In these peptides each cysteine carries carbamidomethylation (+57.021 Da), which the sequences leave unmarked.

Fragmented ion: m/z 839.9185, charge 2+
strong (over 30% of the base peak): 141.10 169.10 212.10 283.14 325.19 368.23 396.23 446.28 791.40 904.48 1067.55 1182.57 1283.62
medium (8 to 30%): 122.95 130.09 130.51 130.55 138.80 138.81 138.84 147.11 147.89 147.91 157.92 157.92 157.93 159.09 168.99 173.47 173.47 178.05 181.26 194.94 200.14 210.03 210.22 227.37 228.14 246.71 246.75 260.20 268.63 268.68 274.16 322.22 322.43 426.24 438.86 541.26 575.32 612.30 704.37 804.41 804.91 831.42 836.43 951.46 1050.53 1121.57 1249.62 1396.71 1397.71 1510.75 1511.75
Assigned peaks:
1283.62: y10
1182.57: y9
791.40: y6
212.10: int(PN)
283.14: b3
1067.55: y8
368.23: a4
325.19: int(PNL)
446.28: y3
904.48: y7
169.10: b2
141.10: a2
396.23: b4
1397.71: y11 iso1
575.32: y4
1396.71: y11
159.09: W immonium
1511.75: y12 iso1
260.20: y2
1510.75: y12
200.14: int(NL-CO)
147.11: y1
541.26: int(PNLTD)
704.37: y5
612.30: b6
804.41: y13++
831.42: prec-NH3++
426.24: int(PNLT)
1050.53: y8-NH3
130.09: y1-NH3
228.14: int(NL)
ID: APNLTDYLSEEWLK
Probability correct: 0.99
Alternative assignments: none found
Modifications: none
Elemental formula: C77H115N17O25
Calculated mass: 1677.8250 Da
Error: -1.5 ppm
Intensity explained: 68%
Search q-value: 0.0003
Termini: one end was not made by the enzyme
Residues the ladder does not order: none

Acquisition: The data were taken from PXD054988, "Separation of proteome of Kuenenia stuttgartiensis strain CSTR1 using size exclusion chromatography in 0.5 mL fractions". Sample organism: Candidatus Kuenenia stuttgartensis. Sample conditions: run type: fraction series; strain: CSTR1; material: cell extract; extract: size exclusion fraction F4 (0.5 mL); fraction: F4. Enzyme: trypsin. Fragment spectra were generated by HCD and measured on Orbitrap Fusion.